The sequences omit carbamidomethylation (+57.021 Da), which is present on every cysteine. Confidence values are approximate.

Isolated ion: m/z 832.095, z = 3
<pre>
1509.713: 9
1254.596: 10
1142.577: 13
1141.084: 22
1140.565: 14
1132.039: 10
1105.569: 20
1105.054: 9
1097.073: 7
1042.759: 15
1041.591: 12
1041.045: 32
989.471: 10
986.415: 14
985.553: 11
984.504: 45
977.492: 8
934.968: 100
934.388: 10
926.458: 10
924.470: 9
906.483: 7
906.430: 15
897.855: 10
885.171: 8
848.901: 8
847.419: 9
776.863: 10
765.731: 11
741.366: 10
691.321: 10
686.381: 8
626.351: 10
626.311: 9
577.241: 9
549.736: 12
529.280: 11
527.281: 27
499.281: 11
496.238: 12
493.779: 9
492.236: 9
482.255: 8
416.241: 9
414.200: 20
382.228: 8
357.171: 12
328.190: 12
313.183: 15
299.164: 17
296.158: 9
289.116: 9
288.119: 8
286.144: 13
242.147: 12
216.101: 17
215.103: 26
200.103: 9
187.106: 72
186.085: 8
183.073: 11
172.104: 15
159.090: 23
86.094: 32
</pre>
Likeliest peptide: DVAQLVGFLATDAGEWINGQIVR plus a sodium ion in place of a proton (+21.982 Da), site not determined 0.40
Measured neutral mass: 2493.263 Da
Peak labels: L/I immonium at 86.094, W immonium at 159.090, a2 at 187.106, internal AQ at 200.103, b2 at 215.103, b3 at 286.144, internal ATD at 288.119, b4 at 414.200, b5 at 527.281, b6 at 626.351, y6 at 686.381, y17-NH3^2 at 926.458, y17^2 at 934.968, y18^2 at 984.504, y8 at 985.553, y19^2 at 1041.045, y20^2 at 1105.054, b15 at 1509.713

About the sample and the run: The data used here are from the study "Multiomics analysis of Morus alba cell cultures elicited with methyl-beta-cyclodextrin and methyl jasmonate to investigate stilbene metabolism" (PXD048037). Source species: Morus alba. Sample details: material: suspension culture cells; extract: total protein, phenol extraction, tryptic digest; treatment: control (unelicited); time: 24 h. Proteins were digested with trypsin. MS instrument: 6550 iFunnel Q-TOF LC/MS | fragmentation: CID.